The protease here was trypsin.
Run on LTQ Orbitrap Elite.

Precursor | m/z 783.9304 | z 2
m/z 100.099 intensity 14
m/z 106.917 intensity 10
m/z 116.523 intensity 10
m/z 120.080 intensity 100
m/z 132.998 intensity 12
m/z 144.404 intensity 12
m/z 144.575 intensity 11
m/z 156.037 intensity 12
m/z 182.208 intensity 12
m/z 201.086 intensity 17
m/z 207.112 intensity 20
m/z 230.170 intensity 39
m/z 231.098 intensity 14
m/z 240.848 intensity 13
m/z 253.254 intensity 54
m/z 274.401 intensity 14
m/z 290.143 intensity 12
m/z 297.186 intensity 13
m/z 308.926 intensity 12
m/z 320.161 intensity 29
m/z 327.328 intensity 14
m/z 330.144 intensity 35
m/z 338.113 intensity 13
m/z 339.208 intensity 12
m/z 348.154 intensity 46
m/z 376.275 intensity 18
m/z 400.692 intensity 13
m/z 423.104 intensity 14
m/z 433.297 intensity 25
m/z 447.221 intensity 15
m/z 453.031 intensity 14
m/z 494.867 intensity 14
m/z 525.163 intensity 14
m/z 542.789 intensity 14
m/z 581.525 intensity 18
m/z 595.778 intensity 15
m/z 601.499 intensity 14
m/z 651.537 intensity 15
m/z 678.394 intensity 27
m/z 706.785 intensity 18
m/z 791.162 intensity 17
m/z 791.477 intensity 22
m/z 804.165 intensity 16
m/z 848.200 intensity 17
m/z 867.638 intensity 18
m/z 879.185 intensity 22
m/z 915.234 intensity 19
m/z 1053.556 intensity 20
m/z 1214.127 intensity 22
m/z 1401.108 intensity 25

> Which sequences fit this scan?
[Acetyl]-ASFVTEVLSSAGK[TMT6plex], 99%

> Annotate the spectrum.
Imm-F = 120.080; b(2) = 201.086; cleaved tag = 230.170; a(3) = 320.161; b(3)-H2O = 330.144; b(3) = 348.154; y(1) = 376.275; y(2) = 433.297; b(4) = 447.221; y(5) = 678.394; y(6) = 791.477